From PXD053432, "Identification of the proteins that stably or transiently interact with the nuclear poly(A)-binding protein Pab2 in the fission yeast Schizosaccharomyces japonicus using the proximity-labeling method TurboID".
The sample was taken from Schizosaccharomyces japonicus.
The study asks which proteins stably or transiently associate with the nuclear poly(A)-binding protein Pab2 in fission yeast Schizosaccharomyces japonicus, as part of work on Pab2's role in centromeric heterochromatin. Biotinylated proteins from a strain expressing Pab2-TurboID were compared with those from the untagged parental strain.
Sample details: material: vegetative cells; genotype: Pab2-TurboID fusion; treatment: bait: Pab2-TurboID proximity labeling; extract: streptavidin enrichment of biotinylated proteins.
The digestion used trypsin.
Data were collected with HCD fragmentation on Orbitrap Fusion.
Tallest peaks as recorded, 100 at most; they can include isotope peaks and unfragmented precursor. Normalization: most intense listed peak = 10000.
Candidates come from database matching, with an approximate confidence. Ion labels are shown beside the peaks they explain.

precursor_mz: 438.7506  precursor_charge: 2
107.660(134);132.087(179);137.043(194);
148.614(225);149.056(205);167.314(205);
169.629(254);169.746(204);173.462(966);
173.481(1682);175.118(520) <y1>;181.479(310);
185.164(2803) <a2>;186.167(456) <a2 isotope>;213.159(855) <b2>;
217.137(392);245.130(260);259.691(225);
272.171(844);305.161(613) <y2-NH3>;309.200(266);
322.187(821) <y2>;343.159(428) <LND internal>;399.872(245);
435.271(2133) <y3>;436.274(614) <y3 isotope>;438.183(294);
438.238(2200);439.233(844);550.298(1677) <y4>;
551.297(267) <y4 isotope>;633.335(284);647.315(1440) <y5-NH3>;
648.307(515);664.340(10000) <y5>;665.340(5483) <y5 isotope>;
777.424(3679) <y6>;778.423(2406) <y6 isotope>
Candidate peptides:
* VLNDIFR [confident, 99%]
Elemental formula: C40H65N11O11
Share of listed intensity explained: 76%
Measured neutral mass: 875.487 Da
Stretches of unproven order: none